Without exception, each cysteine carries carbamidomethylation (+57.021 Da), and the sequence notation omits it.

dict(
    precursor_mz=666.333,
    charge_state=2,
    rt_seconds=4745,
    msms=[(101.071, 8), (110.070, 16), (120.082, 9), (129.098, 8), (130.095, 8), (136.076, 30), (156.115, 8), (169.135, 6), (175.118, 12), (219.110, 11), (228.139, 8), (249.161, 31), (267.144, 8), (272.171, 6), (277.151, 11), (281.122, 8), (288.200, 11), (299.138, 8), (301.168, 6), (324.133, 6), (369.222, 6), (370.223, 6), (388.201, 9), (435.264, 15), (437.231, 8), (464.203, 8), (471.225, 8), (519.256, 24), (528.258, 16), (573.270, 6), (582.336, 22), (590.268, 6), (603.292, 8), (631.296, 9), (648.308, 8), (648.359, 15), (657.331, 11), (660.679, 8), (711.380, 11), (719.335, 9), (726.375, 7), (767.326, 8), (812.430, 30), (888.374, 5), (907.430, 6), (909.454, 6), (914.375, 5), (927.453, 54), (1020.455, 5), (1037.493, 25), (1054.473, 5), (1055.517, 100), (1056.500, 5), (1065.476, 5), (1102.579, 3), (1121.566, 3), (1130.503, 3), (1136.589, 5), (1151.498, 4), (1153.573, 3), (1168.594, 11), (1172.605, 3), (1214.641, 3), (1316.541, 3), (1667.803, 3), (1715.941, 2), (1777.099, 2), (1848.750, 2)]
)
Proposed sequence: YLQDTEFFIR [99%]
Elemental formula: C63H90N14O18; Calculated monoisotopic mass: 1330.6558 Da; Backbone bonds with an ion: 9 of 9; Measured neutral mass: 1330.651 Da; Residues the ladder does not order: none
Interpreted peaks:
y1	175.118
y2	288.200
y3	435.264
y4	582.336
y5	711.380
y6	812.430
y7	927.453
y8	1055.517
y8++	528.258
y9	1168.594
b2	277.151
y7-H2O	909.454
y8-H2O	1037.493
y8-H2O++	519.256
a2	249.161
precursor-H2O++	657.331
immonium Q	101.071
immonium F	120.082
immonium Y	136.076

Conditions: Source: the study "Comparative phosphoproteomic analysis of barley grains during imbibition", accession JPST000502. Experimental condition: organism: Hordeum vulgare; strain: Golden Promise; material: embryo; extract: phosphopeptide enrichment (HAMMOC, titania). The protease used was trypsin. Instrument for these spectra: TripleTOF 5600.